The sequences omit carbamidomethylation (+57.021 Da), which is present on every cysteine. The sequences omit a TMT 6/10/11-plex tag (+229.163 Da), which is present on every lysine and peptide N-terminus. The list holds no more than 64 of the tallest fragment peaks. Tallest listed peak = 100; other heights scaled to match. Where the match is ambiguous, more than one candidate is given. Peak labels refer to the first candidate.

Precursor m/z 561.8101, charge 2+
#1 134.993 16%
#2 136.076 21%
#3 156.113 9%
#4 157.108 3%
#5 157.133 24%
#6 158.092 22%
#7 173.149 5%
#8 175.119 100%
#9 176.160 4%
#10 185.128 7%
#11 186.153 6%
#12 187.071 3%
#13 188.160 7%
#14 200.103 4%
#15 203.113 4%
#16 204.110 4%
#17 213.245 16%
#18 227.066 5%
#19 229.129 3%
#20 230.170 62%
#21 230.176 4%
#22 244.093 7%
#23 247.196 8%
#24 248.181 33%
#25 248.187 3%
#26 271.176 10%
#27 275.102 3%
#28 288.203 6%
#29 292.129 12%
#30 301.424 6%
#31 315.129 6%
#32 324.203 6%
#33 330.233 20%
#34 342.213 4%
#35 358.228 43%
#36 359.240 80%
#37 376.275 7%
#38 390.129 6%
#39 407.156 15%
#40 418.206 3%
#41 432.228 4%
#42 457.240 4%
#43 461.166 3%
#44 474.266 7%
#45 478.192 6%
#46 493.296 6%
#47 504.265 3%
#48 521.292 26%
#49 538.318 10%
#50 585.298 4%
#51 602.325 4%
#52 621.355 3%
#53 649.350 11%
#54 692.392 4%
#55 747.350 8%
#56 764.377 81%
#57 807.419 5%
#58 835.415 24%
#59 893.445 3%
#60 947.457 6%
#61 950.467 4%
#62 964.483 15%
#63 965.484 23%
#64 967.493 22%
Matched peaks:
- 175.12: y1
- 764.38: b4
- 359.24: y3
- 230.17: intact tag
- 358.23: b1
- 521.29: b2
- 835.42: b5
- 157.13: internal AI-CO
- 158.09: y1-NH3
- 136.08: Y immonium
- 330.23: a1
- 407.16: internal YQD
- 292.13: internal YQ
- 649.35: b3
- 271.18: y2-NH3
- 747.35: b4-NH3
- 185.13: internal AI
- 244.09: internal QD
- 474.27: y4
- 315.13: internal QDA
- 493.30: a2
- 288.20: y2
- 478.19: internal YQDA
- 807.42: a5
- 457.24: y4-NH3
- 342.21: y3-NH3
- 585.30: y5-NH3
- 602.33: y5
- 504.27: b2-NH3
- 187.07: internal DA
- 157.11: y1-H2O
- 621.36: a3
Best hit: QYQDAIR
Conf.: 99%
Modified residues: only the fixed ones
Molecular formula: C46[13C]4H80N13[15N]O15
Theoretical neutral mass: 1121.6032 Da
Share of listed intensity explained: 71%
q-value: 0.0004
Precursor neutral mass: 1121.606 Da

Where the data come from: Species sampled: Mus musculus. The sample: run type: fraction series; material: hippocampus; time: 12 months of age; extract: RIPA-insoluble fraction (8 M urea, 2% SDS); tmt mix: wild type and N40K transgenic; fraction: 29. enzyme=trypsin. Note that the data were acquired on Q Exactive HF with HCD fragmentation.